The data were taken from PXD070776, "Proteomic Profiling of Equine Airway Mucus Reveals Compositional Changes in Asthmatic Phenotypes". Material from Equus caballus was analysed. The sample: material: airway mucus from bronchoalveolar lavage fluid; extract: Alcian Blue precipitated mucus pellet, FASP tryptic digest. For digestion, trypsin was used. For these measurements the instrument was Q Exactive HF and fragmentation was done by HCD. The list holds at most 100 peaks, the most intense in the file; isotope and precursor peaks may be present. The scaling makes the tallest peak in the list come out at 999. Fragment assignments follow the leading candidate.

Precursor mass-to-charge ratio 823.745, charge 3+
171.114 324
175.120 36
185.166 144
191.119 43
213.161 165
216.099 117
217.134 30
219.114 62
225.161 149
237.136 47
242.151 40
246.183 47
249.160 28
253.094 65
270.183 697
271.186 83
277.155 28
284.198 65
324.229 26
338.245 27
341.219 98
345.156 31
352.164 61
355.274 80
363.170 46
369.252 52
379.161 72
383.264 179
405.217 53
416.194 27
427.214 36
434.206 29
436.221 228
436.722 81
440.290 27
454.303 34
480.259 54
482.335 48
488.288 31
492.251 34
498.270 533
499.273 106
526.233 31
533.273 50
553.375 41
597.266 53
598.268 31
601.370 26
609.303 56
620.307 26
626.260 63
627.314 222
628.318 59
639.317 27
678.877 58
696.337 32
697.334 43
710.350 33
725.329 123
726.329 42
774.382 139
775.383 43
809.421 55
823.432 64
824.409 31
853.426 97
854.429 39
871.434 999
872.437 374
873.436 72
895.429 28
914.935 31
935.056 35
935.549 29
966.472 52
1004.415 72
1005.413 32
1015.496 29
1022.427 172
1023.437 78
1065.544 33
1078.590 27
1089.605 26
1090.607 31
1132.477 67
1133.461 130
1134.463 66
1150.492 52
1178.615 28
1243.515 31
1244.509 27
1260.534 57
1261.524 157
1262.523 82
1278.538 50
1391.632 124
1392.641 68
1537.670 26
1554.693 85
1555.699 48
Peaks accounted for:
| m/z | ion |
|---|---|
| 171.114 | b2 |
| 185.166 | internal LV-CO |
| 191.119 | internal AF-CO |
| 213.161 | internal LV |
| 216.099 | internal SQ |
| 219.114 | internal AF |
| 237.136 | internal HV |
| 242.151 | internal LQ |
| 246.183 | y2 |
| 249.160 | internal YL-CO |
| 253.094 | internal DH |
| 270.183 | b3 |
| 271.186 | b3 isotope |
| 277.155 | internal YL |
| 284.198 | internal LVA |
| 345.156 | internal FSQ-H2O |
| 352.164 | internal DHV |
| 355.274 | a4 |
| 363.170 | internal FSQ |
| 379.161 | internal SQY |
| 383.264 | b4 |
| 405.217 | internal QYL |
| 427.214 | y7-H2O++ |
| 434.206 | internal AFSQ |
| 436.221 | y7++ |
| 436.722 | y7++ isotope |
| 480.259 | y4-H2O |
| 482.335 | b5 |
| 492.251 | internal SQYL |
| 498.270 | y4 |
| 499.273 | y4 isotope |
| 526.233 | internal FSQY |
| 533.273 | internal QYLQ |
| 553.375 | b6 |
| 609.303 | y5-H2O |
| 626.260 | internal PFEDH |
| 627.314 | y5 |
| 628.318 | y5 isotope |
| 725.329 | internal PFEDHV |
| 726.329 | internal PFEDHV isotope |
| 774.382 | y6 |
| 775.383 | y6 isotope |
| 853.426 | y7-H2O |
| 854.429 | y7-H2O isotope |
| 871.434 | y7 |
| 872.437 | y7 isotope |
| 873.436 | y7 2nd isotope |
| 1004.415 | y8-H2O |
| 1005.413 | y8-H2O isotope |
| 1022.427 | y8 |
| 1023.437 | y8 isotope |
| 1078.590 | b10 |
| 1132.477 | y9-H2O |
| 1133.461 | y9-NH3 |
| 1134.463 | y9-NH3 isotope |
| 1150.492 | y9 |
| 1260.534 | y10-H2O |
| 1261.524 | y10-NH3 |
| 1262.523 | y10-NH3 isotope |
| 1278.538 | y10 |
| 1391.632 | y11 |
| 1392.641 | y11 isotope |
| 1537.670 | y12-NH3 |
| 1554.693 | y12 |
| 1555.699 | y12 isotope |
Plausible peptides:
1. GLVLVAFSQYLQQC[+47.9847]PFEDHVK (confidence 90%)
PTMs: trioxidation on C14 | Elemental formula: C112H169N27O34S | Bonds covered: 15 of 20 | Protein: Albumin (ALB, P35747) | Order not shown by the fragments: G1-L2, F7-Q9, D18-H19, V20-K21